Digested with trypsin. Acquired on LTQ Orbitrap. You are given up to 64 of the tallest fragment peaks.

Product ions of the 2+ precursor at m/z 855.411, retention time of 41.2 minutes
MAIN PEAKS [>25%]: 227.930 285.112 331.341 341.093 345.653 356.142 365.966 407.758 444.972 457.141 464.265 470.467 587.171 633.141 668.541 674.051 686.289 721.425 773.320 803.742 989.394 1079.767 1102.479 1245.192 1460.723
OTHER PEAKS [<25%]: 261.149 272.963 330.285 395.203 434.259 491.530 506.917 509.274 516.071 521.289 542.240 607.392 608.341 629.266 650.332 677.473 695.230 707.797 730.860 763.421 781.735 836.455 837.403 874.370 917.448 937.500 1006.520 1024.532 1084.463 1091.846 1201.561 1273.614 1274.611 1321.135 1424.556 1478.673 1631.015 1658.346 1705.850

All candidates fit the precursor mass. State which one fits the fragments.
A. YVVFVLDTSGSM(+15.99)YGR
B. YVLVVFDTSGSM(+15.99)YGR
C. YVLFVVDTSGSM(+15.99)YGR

Candidate A. In terms of matched b and y ions, the counts are 15 for A, 12 for B and 12 for C.

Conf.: confident
Matched peaks: 395.203: y3 | 509.274: b4 | 542.240: y4 | 608.341: b5 | 629.266: y5 | 686.289: y6 | 721.425: b6 | 773.320: y7 | 836.455: b7 | 874.370: y8 | 937.500: b8 | 989.394: y9 | 1006.520: b9-H2O | 1024.532: b9 | 1084.463: y10-H2O | 1102.479: y10 | 1478.673: b13